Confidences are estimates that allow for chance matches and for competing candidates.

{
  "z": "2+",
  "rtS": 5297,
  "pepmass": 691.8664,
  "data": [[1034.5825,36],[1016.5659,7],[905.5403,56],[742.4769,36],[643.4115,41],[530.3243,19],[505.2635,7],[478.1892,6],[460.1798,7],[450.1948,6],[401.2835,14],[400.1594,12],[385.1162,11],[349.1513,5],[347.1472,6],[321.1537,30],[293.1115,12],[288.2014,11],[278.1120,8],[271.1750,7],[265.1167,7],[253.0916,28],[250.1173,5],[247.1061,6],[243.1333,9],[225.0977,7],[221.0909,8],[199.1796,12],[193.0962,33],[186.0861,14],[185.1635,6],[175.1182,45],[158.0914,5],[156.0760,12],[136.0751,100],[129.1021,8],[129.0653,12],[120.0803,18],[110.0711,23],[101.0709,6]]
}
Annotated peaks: 175.1182 (y1 +R); 288.2014 (y2 +L); 401.2835 (y3 +I); 530.3243 (y4 +E); 643.4115 (y5 +I); 742.4769 (y6 +V); 905.5403 (y7 +Y); 1034.5825 (y8 +E); 129.0653 (b2 +AG); 186.0861 (b3 +G); 349.1513 (b4 +Y); 478.1892 (b5 +E); 271.1750 (y2-NH3); 1016.5659 (y8-H2O); 460.1798 (b5-H2O); 101.0709 (a2); 158.0914 (a3); 321.1537 (a4); 450.1948 (a5); 193.0962 (GY-CO internal); 221.0909 (GY internal); 243.1333 (IE internal); 265.1167 (YE-CO internal); 278.1120 (GGY internal); 293.1115 (YE internal); 505.2635 (EYVI internal); 136.0751 (Imm-Y)
Interpretation: AGGYEYVIEILR, 99%
Mods: none; Theoretical neutral mass: 1381.7242 Da; Precursor mass error: -4.3 ppm; Share of listed intensity explained: 78%; Cleavages seen: 10 of 11; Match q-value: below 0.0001; Organism: Nitrospira moscoviensis

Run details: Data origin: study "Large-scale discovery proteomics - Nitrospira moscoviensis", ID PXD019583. In terms of species, the sample is from Nitrospira moscoviensis. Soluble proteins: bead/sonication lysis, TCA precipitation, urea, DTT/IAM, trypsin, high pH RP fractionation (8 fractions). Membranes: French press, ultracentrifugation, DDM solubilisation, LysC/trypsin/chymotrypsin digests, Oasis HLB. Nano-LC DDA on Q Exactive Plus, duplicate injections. Sample conditions: run type: fraction series; strain: M-1; genome: NZ_CP011801.1; material: cells; medium: NOB mineral salts medium with nitrite; setting: membrane bioreactor, steady state; extract: soluble protein fraction, high pH reversed-phase fractionated; fraction: high pH fraction 8. The digesting enzyme was trypsin.